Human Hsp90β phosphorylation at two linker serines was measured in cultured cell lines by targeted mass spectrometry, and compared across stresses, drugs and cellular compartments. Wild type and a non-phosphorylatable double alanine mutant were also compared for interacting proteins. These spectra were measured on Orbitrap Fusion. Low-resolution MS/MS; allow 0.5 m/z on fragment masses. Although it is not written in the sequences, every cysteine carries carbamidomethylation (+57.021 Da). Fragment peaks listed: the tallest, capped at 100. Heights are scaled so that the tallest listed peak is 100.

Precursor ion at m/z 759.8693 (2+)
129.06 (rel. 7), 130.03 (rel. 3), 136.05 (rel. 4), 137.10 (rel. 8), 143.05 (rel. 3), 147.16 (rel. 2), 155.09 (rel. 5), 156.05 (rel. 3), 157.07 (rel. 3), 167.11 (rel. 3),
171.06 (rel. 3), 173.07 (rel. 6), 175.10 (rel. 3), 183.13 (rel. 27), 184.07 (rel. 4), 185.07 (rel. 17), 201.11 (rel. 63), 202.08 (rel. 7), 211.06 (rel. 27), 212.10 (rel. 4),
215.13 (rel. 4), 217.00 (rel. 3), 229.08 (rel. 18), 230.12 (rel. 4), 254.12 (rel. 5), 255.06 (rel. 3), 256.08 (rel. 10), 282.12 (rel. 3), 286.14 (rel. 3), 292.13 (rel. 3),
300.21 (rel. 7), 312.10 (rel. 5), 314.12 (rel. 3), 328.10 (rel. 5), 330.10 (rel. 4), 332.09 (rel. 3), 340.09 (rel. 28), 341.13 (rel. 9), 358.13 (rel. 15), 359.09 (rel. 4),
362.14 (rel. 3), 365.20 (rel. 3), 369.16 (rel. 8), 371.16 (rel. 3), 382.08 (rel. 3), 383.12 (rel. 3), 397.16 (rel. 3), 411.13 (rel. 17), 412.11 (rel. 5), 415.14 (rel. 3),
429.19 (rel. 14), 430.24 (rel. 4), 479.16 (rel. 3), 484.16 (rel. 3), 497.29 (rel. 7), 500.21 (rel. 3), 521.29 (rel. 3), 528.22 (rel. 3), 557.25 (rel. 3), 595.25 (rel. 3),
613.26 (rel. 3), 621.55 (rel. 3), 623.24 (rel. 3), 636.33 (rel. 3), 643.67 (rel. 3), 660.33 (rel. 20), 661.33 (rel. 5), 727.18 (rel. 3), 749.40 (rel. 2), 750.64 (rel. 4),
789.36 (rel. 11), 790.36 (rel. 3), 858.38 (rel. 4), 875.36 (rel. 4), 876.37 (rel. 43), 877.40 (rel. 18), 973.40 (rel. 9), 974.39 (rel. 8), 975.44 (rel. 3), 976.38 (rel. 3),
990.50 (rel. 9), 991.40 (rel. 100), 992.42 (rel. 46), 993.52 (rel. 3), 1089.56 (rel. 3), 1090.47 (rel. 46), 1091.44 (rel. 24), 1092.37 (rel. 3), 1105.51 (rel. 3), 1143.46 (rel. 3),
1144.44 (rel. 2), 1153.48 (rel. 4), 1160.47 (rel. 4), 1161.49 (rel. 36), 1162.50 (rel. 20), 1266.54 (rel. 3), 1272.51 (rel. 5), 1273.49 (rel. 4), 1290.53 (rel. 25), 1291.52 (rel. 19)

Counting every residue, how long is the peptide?
Residues: 13.

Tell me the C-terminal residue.
R, that is, arginine.

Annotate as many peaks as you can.
immonium Y at 136.05, y1-H2O at 167.11, y1 at 185.07, a2 at 201.11, b2-H2O at 211.06, b2 at 229.08, y2 at 256.08, a3 at 330.10, b3-H2O at 340.09, b3 at 358.13, b3 isotope at 359.09, y3 at 369.16, b4-H2O at 411.13, b4-H2O isotope at 412.11, b4 at 429.19, b4 isotope at 430.24, y4 at 497.29, a5 at 500.21, b5 at 528.22, y5 at 660.33, y5 isotope at 661.33, y6 at 789.36, y6 isotope at 790.36, y7-H2O at 858.38, y7 at 876.37, y7 isotope at 877.40, y8-H2O at 973.40, y8 at 991.40, y8 isotope at 992.42, y9 at 1090.47, y9 isotope at 1091.44, y10-H2O at 1143.46, y10 at 1161.49, y10 isotope at 1162.50, y11-H2O at 1272.51, y11 at 1290.53, y11 isotope at 1291.52

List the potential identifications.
{"EVEAVDSEYQLAR[Label:13C(6)15N(4)]": "99%"}

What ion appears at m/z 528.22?
m/z 528.22 represents b5, namely the first 5 residues (EVEAV), charge 1+.

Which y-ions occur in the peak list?
y1, y2, y3, y4, y5, y6, y7, y8, y9, y10 and y11.

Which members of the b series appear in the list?
b2, b3, b4 and b5.